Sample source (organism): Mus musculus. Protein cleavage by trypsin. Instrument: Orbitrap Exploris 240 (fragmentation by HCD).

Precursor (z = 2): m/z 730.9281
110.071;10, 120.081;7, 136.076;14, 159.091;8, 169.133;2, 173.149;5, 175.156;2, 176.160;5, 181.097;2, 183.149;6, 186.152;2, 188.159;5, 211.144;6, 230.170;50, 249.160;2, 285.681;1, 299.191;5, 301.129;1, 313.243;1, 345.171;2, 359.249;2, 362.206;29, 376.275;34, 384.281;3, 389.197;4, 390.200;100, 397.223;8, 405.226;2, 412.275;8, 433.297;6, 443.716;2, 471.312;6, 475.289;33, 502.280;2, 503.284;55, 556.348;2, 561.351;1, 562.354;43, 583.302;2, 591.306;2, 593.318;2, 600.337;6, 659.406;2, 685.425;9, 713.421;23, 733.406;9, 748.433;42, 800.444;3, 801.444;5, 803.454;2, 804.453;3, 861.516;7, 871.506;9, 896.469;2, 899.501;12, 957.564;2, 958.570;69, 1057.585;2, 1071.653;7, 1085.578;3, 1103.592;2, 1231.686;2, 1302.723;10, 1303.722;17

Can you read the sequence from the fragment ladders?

Precursor m/z 730.9281 at 2+ works out to 1459.842 Da neutral mass.

y-ion series, C-terminus onward, starting at 19.018 (water plus a proton):
y1 376.275: +357.257 = K(+229.16)
y2 562.354: +186.079 = W
y3 748.433: +186.079 = W
y4 861.516: +113.083 = L/I
y5 958.570: +97.054 = P
y6 1071.653: +113.083 = L/I
Last y ion to whole peptide (MH+): 389.20 = C(+57.02) with the terminal +229.16

With a proton (1.007) as the starting point, the b ladder from the N-terminus reads:
b1 390.200: +389.193 = C(+57.02) with the terminal +229.16
b2 503.284: +113.084 = L/I
b3 600.337: +97.053 = P
b4 713.421: +113.084 = L/I
b5 899.501: +186.080 = W
b6 1085.578: +186.077 = W
MH+ less water exceeds the last b ion by 357.26, corresponding to K(+229.16)

Record: peptide [+229.1629]-C[+57.0215]IPIWWK[+229.1629], matched; mass 1459.842 Da, calculated. Caveat: nothing in these steps tells L from I.

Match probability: 99%
Fragment matches: 159.091 -> Imm-W | 183.149 -> internal IP-CO | 211.144 -> internal IP | 230.170 -> tag ion | 359.249 -> y1-NH3 | 362.206 -> a1 | 376.275 -> y1 | 390.200 -> b1 | 397.223 -> internal PIW | 475.289 -> a2 | 503.284 -> b2 | 562.354 -> y2 | 583.302 -> internal PIWW | 600.337 -> b3 | 685.425 -> a4 | 713.421 -> b4 | 748.433 -> y3 | 861.516 -> y4 | 871.506 -> a5 | 899.501 -> b5 | 958.570 -> y5 | 1057.585 -> a6 | 1071.653 -> y6 | 1085.578 -> b6